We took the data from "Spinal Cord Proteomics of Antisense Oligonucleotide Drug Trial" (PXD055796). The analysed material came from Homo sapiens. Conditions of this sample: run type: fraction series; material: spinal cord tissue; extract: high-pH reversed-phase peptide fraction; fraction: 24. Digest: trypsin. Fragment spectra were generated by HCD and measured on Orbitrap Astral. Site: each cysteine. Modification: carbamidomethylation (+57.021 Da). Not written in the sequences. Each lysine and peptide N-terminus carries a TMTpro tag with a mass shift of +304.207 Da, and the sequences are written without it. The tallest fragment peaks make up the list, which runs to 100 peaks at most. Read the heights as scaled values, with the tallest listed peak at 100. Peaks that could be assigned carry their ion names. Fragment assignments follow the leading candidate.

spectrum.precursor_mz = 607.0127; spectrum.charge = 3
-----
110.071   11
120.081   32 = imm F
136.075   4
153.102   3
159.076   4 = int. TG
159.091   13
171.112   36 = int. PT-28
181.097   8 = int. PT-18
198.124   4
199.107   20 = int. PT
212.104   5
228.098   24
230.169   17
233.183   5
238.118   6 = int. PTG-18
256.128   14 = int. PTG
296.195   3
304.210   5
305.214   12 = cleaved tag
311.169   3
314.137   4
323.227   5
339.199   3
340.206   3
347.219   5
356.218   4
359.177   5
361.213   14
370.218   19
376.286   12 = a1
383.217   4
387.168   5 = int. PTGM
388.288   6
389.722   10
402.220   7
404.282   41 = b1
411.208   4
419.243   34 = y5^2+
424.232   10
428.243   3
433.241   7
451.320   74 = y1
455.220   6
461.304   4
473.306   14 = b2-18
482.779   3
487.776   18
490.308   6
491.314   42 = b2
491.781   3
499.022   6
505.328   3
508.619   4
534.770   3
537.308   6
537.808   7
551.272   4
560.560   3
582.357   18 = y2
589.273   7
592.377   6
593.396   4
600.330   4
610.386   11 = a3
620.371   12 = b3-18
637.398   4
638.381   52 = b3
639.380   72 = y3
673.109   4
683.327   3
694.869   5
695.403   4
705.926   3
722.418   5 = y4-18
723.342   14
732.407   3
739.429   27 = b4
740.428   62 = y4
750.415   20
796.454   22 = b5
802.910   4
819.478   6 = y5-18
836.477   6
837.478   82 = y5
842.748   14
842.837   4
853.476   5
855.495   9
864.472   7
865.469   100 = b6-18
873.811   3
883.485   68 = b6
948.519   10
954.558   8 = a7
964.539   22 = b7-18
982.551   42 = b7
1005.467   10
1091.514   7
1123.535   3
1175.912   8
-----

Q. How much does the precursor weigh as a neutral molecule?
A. 1818.016 Da, i.e. (m/z − 1.00728) × 3.

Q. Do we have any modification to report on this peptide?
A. No reportable modification.

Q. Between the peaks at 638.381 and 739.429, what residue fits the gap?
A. Difference 101.048, in line with threonine (T) (residue mass 101.048).

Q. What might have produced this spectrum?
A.
#1 VSFTGSVPTGMK, 99%